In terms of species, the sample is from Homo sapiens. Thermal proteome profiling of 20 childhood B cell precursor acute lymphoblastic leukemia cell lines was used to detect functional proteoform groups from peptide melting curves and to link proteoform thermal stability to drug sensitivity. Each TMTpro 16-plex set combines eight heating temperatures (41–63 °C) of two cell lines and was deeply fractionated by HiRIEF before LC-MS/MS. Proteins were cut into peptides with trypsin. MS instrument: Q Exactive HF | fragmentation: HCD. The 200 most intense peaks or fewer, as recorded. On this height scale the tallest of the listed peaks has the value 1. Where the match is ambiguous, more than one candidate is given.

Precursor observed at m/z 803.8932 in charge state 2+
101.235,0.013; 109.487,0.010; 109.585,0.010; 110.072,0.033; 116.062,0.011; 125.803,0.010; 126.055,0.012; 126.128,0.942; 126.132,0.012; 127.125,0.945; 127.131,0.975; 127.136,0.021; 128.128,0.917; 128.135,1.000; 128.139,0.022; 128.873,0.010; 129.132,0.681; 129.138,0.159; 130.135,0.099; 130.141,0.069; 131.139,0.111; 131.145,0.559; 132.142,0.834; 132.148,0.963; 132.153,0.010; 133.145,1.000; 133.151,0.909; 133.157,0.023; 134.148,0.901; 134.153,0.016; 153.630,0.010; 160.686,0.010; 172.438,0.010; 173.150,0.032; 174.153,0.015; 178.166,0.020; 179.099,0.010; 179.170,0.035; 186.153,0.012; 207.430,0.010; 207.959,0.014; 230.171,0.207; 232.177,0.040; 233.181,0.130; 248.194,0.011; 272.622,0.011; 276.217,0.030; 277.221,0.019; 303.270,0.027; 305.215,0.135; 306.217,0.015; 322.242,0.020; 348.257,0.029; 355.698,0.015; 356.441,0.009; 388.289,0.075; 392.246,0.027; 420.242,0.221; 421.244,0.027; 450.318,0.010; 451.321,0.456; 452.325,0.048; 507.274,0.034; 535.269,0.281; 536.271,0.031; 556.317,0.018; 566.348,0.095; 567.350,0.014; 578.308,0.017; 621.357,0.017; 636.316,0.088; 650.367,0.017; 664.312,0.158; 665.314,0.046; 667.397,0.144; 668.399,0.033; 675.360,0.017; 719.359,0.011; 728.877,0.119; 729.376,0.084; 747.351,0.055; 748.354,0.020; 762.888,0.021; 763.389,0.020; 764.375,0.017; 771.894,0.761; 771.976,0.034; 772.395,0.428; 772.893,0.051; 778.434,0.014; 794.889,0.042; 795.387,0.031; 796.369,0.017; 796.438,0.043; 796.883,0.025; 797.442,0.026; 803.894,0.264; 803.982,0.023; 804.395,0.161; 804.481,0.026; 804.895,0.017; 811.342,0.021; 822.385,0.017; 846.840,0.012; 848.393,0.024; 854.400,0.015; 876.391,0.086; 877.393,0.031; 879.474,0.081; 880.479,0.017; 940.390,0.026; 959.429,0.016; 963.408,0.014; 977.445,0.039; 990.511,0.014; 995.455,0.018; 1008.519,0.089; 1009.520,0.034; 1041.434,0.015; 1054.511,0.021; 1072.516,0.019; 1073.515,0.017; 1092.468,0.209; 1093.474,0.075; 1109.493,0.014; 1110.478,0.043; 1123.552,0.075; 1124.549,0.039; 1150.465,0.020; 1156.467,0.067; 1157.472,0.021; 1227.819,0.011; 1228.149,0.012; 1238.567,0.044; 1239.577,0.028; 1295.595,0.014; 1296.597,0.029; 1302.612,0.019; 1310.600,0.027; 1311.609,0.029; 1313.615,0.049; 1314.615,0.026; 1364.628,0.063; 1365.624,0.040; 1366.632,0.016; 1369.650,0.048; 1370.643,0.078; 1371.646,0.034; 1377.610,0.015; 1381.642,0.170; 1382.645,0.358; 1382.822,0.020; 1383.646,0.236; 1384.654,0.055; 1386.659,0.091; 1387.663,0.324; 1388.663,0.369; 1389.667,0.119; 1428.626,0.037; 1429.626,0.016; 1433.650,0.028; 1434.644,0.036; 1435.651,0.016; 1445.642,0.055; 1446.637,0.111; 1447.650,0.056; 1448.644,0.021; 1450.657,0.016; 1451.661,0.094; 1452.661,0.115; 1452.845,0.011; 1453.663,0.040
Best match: (tmtpro)-DDEM(ox)ETDK(tmtpro) (prob. 99%)
Mods: a TMTpro tag on the N-terminus, oxidation on M4 and a TMTpro tag on K8
Chemical formula: C53[13C]14H109N11[15N]4O27S
Calculated monoisotopic mass: 1605.7689 Da
Explained intensity: 78%
Bond coverage: 7 of 7
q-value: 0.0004
Protein match: Proteasome activator complex subunit 2 (PSME2, Q9UL46)
Species: Homo sapiens
Peak annotations: 126.128 = tag reporter; 126.132 = tag reporter; 127.125 = tag reporter; 127.131 = tag reporter; 127.136 = tag reporter; 128.128 = tag reporter; 128.135 = tag reporter; 128.139 = tag reporter; 129.132 = tag reporter; 129.138 = tag reporter; 130.135 = tag reporter; 130.141 = tag reporter; 131.139 = tag reporter; 131.145 = tag reporter; 132.142 = tag reporter; 132.148 = tag reporter; 132.153 = tag reporter; 133.145 = tag reporter; 133.151 = tag reporter; 133.157 = tag reporter; 134.148 = tag reporter; 134.153 = tag reporter; 305.215 = intact tag; 306.217 = intact tag+i; 392.246 = a(1); 420.242 = b(1); 421.244 = b(1)+i; 451.321 = y(1); 452.325 = y(1)+i; 507.274 = a(2); 535.269 = b(2); 536.271 = b(2)+i; 566.348 = y(2); 567.350 = y(2)+i; 636.316 = a(3); 650.367 = y(3)-NH3; 664.312 = b(3); 665.314 = b(3)+i; 667.397 = y(3); 668.399 = y(3)+i; 747.351 = b(4)-CH4SO; 748.354 = b(4)-CH4SO+i; 771.894 = precursor-CH4SO(2+); 772.395 = precursor-CH4SO(2+)+i; 772.893 = precursor-CH4SO(2+)+2i; 778.434 = y(4)-H2O; 794.889 = precursor-H2O(2+); 795.387 = precursor-H2O(2+)+i; 796.438 = y(4); 797.442 = y(4)+i; 803.894 = precursor(2+); 804.395 = precursor(2+)+i; 804.895 = precursor(2+)+2i; 811.342 = b(4); 876.391 = b(5)-CH4SO; 877.393 = b(5)-CH4SO+i; 879.474 = y(5)-CH4SO; 880.479 = y(5)-CH4SO+i; 940.390 = b(5); 977.445 = b(6)-CH4SO; 1008.519 = y(6)-CH4SO; 1009.520 = y(6)-CH4SO+i; 1041.434 = b(6); 1054.511 = y(6)-H2O; 1072.516 = y(6); 1073.515 = y(6)+i; 1092.468 = b(7)-CH4SO; 1093.474 = b(7)-CH4SO+i; 1123.552 = y(7)-CH4SO; 1124.549 = y(7)-CH4SO+i; 1156.467 = b(7); 1157.472 = b(7)+i